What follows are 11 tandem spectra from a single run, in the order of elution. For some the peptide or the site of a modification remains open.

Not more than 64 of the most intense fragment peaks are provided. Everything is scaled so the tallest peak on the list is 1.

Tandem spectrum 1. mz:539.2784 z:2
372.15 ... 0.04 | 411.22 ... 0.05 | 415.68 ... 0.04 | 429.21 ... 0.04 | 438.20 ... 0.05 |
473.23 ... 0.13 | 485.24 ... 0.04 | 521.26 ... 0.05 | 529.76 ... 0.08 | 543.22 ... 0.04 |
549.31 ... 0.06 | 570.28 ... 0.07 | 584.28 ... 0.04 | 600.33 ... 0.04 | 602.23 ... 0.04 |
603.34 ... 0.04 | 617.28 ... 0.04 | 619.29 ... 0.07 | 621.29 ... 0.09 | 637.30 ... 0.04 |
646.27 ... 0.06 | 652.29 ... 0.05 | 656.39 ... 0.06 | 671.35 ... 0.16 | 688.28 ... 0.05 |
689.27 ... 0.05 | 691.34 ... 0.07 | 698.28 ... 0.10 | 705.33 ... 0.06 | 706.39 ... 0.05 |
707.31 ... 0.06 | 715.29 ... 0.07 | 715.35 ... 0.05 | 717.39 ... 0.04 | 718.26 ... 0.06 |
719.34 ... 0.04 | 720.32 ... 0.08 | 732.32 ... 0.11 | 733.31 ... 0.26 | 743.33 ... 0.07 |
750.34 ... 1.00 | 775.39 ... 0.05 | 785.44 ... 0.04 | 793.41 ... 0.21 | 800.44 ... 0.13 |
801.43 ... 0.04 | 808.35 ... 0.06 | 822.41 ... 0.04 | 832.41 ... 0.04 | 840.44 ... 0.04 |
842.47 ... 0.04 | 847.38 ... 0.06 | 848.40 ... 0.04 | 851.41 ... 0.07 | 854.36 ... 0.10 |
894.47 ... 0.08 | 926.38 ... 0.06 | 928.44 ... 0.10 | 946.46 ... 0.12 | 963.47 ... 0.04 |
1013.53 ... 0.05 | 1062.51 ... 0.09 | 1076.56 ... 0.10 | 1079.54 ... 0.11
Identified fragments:
- y8, 851.41
- b6, 570.28
- b8, 847.38
- b9, 946.46
- y7-18, 719.34
- y7-17, 720.32
- b9-18, 928.44
- b8+i, 848.40
Best match: LLNDGGNYVL
Certainty: 85%
Also possible: nothing close
Theoretical neutral mass: 1076.5502 Da; From protein: BMP-2-inducible protein kinase (BMP2K, Q9NSY1); Protein positions: 187-196

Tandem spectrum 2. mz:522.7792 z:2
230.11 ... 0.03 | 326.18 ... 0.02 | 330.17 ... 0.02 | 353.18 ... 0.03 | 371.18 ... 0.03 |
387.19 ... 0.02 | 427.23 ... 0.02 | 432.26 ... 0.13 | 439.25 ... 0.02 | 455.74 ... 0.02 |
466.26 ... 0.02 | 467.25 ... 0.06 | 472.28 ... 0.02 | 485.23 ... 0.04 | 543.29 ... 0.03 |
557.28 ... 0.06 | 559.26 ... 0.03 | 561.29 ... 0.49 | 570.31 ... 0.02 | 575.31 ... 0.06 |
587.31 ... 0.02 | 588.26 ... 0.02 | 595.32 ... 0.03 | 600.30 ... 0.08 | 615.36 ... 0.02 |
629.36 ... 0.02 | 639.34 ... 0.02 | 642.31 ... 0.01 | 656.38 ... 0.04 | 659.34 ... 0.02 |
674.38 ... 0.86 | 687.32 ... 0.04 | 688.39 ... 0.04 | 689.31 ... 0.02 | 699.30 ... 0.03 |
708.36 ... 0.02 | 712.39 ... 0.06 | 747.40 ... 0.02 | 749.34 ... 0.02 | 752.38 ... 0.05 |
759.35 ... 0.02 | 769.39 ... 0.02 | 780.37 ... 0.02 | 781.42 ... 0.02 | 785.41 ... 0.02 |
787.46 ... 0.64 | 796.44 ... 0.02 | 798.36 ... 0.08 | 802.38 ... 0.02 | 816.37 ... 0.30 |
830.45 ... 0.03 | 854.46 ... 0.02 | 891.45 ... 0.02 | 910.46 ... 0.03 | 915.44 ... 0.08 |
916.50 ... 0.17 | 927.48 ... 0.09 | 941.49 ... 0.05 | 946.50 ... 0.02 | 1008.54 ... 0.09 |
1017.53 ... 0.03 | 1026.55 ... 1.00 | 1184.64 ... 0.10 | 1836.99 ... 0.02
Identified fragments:
- y4, 432.26
- y5, 561.29
- y6, 674.38
- y7, 787.46
- y8, 916.50
- b3, 371.18
- b8, 927.48
- y5-18, 543.29
- y6-18, 656.38
- b3-18, 353.18
- b4-18, 466.26
- b4-17, 467.25
- b6-17, 752.38
- b7-17^2, 427.23
- b8-17, 910.46
- b8-17^2, 455.74
- a2, 230.11
- internal-ERT, 387.19
Best match: QEILERTGV
Certainty: 99%
Also possible: nothing close
Theoretical neutral mass: 1043.5611 Da; From protein: Vigilin (HDLBP, Q00341); Protein positions: 319-327

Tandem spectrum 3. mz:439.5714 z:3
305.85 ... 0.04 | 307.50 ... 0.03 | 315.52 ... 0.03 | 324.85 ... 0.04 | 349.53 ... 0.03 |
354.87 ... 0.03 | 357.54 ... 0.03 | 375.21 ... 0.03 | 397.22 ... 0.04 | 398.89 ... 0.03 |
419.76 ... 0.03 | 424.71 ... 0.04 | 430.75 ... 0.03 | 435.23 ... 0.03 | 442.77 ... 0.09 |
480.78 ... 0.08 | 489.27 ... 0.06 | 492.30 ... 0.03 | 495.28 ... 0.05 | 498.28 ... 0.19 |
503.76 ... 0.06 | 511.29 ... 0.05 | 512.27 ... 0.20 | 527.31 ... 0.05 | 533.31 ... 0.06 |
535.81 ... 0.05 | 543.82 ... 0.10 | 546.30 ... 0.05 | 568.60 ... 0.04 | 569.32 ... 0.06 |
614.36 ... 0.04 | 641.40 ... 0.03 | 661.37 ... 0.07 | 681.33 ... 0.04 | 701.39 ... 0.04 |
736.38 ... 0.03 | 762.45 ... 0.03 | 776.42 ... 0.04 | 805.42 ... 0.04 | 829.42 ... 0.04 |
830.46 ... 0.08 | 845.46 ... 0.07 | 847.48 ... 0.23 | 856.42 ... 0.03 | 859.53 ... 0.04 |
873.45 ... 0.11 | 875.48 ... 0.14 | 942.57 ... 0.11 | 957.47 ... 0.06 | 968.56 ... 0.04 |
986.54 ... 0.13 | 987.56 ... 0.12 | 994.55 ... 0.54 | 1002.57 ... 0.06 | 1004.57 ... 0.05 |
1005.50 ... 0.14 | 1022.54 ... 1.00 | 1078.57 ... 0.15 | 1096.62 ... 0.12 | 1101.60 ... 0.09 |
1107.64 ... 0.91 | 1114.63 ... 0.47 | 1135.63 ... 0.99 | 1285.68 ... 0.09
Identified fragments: nothing assigned
Best match: no peptide assigned

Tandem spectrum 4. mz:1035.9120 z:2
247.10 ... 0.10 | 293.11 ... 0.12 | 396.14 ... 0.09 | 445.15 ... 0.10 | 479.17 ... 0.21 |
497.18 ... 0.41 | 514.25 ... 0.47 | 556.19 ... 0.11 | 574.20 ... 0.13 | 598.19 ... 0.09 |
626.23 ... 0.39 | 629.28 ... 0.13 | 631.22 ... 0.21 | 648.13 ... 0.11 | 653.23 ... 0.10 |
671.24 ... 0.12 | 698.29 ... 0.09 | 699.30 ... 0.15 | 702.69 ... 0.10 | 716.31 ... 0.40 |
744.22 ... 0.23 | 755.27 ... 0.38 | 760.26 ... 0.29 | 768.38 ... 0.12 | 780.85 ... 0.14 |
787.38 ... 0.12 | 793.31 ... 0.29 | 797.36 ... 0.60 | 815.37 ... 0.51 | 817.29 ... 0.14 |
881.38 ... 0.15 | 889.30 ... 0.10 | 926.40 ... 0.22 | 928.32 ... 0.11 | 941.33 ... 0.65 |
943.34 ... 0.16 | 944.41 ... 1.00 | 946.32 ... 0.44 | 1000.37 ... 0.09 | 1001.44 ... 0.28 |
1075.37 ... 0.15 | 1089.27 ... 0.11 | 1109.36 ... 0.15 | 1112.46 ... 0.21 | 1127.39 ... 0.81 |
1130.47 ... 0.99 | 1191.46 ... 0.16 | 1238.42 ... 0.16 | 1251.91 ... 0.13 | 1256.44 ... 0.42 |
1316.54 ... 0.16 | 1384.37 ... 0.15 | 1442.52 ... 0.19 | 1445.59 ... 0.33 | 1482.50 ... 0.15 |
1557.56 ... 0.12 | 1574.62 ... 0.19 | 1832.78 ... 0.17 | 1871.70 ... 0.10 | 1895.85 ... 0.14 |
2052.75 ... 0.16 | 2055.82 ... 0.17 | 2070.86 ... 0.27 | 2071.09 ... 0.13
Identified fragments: nothing assigned
Best match: not identified

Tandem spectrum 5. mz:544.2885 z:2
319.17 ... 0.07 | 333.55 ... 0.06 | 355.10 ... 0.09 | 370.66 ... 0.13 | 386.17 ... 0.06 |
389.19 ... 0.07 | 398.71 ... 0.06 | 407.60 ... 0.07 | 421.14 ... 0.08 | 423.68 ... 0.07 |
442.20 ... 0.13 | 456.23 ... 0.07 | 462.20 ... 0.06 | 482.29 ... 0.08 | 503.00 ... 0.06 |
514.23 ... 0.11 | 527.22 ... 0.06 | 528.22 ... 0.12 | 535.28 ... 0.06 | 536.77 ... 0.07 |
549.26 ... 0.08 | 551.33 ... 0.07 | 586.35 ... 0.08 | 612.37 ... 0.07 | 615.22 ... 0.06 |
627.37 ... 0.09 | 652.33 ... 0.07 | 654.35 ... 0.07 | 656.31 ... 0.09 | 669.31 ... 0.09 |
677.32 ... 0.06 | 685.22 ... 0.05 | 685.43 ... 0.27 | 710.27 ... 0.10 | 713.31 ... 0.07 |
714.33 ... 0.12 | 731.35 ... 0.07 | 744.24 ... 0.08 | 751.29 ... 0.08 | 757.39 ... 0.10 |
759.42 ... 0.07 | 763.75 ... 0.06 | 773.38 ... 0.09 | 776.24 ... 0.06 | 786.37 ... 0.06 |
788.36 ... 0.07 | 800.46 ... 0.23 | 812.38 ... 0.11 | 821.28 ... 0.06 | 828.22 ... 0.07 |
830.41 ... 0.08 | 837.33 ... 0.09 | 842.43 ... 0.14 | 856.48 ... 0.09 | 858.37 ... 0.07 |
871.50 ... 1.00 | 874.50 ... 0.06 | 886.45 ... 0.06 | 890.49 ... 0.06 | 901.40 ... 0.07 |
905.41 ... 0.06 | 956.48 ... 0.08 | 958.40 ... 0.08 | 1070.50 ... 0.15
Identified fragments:
- y7, 685.43
- y8, 800.46
- y9, 871.50
- b8, 842.43
- b10, 956.48
- precursor-18^2, 535.28
Best match: SEADVRALGGL
Certainty: 98%
Also possible: nothing close
Theoretical neutral mass: 1086.5669 Da; From protein: Mesothelin (MSLN, Q13421); Protein positions: 178-188

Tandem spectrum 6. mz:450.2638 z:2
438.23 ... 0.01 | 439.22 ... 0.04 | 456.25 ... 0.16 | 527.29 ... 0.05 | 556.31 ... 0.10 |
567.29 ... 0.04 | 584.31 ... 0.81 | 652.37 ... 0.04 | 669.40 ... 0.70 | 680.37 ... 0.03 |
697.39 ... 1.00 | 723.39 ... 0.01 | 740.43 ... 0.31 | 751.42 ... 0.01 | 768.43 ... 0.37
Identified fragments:
- b4, 456.25
- b5, 527.29
- b6, 584.31
- b7, 697.39
- b8, 768.43
- b4-18, 438.23
- b4-17, 439.22
- b6-17, 567.29
- b7-17, 680.37
- a6, 556.31
- a7, 669.40
- a8, 740.43
Best match: RALDAGLAL
Certainty: 90%
Also possible: nothing close
Theoretical neutral mass: 898.5236 Da; From protein: BLOC-2 complex member HPS6 (HPS6, Q86YV9); Protein positions: 651-659

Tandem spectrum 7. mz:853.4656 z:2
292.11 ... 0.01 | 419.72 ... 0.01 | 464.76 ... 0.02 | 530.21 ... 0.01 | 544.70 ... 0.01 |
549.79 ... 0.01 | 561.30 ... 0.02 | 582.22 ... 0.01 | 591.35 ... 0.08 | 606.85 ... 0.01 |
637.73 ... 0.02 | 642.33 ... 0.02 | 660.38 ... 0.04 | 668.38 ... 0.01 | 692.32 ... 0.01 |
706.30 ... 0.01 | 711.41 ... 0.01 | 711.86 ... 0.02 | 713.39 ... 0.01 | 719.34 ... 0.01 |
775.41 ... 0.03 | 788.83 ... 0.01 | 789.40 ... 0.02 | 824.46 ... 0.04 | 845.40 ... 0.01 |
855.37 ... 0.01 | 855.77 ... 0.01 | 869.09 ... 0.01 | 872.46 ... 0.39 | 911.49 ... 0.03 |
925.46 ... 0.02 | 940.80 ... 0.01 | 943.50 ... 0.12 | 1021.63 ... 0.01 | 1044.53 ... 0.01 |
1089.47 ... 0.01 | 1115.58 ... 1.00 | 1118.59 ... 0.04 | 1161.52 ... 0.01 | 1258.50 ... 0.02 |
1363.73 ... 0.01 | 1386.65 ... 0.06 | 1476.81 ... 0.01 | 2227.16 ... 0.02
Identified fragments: nothing assigned
Best match: no peptide assigned

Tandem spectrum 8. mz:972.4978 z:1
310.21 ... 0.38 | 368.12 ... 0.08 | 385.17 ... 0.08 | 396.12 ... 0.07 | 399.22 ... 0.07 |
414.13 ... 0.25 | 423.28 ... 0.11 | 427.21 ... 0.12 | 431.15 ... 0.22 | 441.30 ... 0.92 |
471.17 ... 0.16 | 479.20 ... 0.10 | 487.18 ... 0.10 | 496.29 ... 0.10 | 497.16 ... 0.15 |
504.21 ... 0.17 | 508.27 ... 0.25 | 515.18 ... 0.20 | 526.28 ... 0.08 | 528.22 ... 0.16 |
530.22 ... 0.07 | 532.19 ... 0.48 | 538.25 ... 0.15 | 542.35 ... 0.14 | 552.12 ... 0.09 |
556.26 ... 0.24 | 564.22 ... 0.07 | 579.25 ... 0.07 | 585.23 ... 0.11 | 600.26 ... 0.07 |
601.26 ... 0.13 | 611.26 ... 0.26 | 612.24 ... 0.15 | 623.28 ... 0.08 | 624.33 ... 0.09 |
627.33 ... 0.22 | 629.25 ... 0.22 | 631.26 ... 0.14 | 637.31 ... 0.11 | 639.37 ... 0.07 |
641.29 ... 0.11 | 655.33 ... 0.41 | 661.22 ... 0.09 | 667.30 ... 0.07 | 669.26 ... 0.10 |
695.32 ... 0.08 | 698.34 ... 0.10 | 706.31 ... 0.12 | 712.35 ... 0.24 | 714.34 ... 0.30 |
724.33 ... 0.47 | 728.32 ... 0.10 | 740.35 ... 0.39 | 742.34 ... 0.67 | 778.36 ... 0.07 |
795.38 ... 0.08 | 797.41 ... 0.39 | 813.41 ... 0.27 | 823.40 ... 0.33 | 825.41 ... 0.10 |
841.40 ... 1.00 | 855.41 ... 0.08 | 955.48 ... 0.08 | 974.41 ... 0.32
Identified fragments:
- y4, 441.30
- y5, 542.35
- b3, 431.15
- b4, 532.19
- b5, 629.25
- b6, 742.34
- b7, 841.40
- y6-18, 639.37
- b6-18, 724.33
- b7-18, 823.40
- a5, 601.26
- a6, 714.34
- a7, 813.41
- precursor-17, 955.48
- internal-PLV, 310.21
- internal-DTPL, 427.21
Best match: WEDTPLVI
Certainty: 85%
Also possible: DEADTPLVL (5%)
Theoretical neutral mass: 971.4964 Da

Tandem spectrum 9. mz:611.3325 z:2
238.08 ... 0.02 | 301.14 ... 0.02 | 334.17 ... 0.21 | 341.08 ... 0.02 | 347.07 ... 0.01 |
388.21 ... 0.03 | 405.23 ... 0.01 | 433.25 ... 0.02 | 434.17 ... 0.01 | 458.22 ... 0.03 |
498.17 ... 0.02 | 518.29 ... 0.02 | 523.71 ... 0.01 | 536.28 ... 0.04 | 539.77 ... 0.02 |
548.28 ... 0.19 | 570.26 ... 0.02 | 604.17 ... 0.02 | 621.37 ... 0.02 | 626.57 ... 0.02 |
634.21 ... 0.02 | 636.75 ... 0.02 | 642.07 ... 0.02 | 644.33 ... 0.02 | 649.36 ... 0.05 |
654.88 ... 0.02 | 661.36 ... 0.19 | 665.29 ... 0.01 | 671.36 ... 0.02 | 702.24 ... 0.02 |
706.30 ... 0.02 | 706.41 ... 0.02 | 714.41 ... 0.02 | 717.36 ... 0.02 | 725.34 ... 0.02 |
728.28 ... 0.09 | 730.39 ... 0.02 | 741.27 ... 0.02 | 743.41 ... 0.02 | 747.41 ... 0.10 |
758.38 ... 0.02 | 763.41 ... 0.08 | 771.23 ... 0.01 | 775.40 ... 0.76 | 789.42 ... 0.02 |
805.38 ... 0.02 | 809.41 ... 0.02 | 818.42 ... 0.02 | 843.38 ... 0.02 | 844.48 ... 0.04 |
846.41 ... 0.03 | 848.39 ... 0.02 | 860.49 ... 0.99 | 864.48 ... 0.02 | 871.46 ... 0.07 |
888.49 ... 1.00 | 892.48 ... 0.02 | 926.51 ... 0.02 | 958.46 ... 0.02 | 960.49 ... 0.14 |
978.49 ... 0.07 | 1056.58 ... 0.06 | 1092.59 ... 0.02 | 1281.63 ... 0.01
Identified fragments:
- y3, 334.17
- y7, 789.42
- b3, 433.25
- b4, 548.28
- b5, 661.36
- b6, 775.40
- b6^2, 388.21
- b7, 888.49
- b9, 1056.58
- b5-17, 644.33
- b6-17, 758.38
- b7-17, 871.46
- a6, 747.41
- a7, 860.49
Best match: RIYDLNIPAF
Certainty: 90%
Also possible: nothing close
Theoretical neutral mass: 1220.6554 Da; From protein: Cytoplasmic protein NCK2 (NCK2, O43639); Protein positions: 108-117

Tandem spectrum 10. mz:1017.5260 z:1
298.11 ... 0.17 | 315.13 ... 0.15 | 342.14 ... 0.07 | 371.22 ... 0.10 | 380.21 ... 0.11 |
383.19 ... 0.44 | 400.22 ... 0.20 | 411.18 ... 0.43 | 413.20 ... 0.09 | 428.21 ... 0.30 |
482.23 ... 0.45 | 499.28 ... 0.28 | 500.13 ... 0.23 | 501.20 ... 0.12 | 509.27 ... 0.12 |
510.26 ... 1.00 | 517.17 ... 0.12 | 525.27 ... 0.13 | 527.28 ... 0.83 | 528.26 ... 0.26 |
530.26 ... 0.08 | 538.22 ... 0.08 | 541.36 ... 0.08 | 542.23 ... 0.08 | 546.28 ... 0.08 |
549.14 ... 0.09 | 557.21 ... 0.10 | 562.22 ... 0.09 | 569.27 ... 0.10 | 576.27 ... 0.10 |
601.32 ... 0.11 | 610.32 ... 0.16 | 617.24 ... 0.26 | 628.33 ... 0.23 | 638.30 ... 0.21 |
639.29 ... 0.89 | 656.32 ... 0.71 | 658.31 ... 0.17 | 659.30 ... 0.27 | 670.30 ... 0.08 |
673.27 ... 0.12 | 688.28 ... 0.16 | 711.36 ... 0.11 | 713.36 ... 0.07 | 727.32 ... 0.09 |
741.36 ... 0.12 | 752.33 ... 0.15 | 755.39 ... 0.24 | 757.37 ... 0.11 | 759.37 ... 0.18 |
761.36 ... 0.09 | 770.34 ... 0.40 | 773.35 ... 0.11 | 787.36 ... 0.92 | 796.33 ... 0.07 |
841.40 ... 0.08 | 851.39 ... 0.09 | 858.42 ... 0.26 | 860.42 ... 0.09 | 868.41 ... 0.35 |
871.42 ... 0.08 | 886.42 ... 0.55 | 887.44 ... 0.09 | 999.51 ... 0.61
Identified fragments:
- b3, 315.13
- b4, 428.21
- b5, 527.28
- b6, 656.32
- b7, 787.36
- b8, 886.42
- b4-17, 411.18
- b5-18, 509.27
- b5-17, 510.26
- b6-18, 638.30
- b6-17, 639.29
- b7-17, 770.34
- b8-18, 868.41
- a4, 400.22
- a5, 499.28
- a6, 628.33
- a7, 759.37
- a8, 858.42
- precursor-18, 999.51
- b8+i, 887.44
Best match: QEGLVEMVL
Certainty: 95%
Also possible: nothing close
Theoretical neutral mass: 1016.5212 Da; From protein: Protein mono-ADP-ribosyltransferase PARP10 (PARP10, Q53GL7); Protein positions: 440-448

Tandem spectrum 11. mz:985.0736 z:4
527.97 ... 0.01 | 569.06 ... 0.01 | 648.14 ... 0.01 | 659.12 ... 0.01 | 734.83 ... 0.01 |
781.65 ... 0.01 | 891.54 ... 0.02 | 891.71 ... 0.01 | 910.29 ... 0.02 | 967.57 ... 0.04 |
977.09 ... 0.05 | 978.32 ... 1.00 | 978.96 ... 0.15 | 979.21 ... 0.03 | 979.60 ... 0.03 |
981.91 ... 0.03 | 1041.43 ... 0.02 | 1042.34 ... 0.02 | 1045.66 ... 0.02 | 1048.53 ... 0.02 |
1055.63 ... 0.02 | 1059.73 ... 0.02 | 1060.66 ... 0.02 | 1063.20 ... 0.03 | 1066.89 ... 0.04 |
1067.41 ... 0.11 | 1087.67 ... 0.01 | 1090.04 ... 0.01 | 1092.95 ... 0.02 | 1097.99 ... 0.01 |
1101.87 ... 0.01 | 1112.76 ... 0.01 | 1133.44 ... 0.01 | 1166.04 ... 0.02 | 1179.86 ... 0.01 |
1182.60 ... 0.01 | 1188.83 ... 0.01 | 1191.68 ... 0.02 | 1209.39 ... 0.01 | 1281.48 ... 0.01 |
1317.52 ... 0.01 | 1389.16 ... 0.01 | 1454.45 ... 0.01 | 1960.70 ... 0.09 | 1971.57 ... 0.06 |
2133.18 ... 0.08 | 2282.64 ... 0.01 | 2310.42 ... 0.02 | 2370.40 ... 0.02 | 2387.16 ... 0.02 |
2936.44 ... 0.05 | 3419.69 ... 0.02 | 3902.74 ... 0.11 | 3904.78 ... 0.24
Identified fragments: nothing assigned
Best match: not identified

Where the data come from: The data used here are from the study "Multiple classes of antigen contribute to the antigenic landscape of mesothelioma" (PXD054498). Species: Homo sapiens. The workflow contained no protease digestion step. Run on Bruker Daltonics timsTOF series.